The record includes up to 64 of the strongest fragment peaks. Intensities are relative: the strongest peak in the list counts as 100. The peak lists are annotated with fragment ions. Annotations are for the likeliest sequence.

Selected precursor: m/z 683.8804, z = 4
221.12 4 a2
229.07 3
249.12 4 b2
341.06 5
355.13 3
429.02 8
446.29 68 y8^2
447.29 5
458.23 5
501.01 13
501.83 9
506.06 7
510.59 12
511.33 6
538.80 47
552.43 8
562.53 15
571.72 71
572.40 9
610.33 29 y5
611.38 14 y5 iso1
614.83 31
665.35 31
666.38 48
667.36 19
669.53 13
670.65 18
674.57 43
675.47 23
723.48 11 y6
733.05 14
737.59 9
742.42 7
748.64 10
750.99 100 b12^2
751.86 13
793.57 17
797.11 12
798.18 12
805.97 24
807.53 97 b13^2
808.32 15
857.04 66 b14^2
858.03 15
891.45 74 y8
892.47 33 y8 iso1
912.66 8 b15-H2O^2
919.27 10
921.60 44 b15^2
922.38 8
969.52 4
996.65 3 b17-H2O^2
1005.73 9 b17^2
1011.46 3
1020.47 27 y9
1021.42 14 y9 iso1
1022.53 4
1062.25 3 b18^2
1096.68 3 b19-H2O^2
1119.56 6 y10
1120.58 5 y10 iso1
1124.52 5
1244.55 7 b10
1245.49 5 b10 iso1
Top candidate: TFEIIVHQYIQQLVEPALSMLQK(+4)
Match confidence: strong
Runners-up: none found
PTMs: a SILAC label on K23 | Error: +0.2 ppm | Explained intensity: 50% | Source protein: Interferon-induced GTP-binding protein Mx2 (MX2, P20592) | Protein positions: 500-522 | Organism: Homo sapiens | Measured neutral mass: 2731.492 Da | Order not fixed by the main ion series: T1-F2, E3-I10, P16-A17, S19-K23

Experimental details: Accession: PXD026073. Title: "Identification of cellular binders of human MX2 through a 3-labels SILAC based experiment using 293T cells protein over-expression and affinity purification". Material from Homo sapiens was analysed. The study searches for cellular proteins that bind the interferon-induced antiviral protein MX2 in human 293T cells. Tagged MX2, MX1, the MX2 R11-13A mutant, GFP or GFP fused to the MX2 amino-terminal domain, or empty vector were over-expressed in cells labelled by 3-plex SILAC, affinity purified, pooled and compared by binding protein ratios. Experimental condition: strain: 293T; material: cell lysate; extract: streptavidin affinity purification. Cleavage enzyme: trypsin. Measurements were performed with LTQ Orbitrap Velos as the instrument. MS2 resolution: low (0.5 m/z tolerance).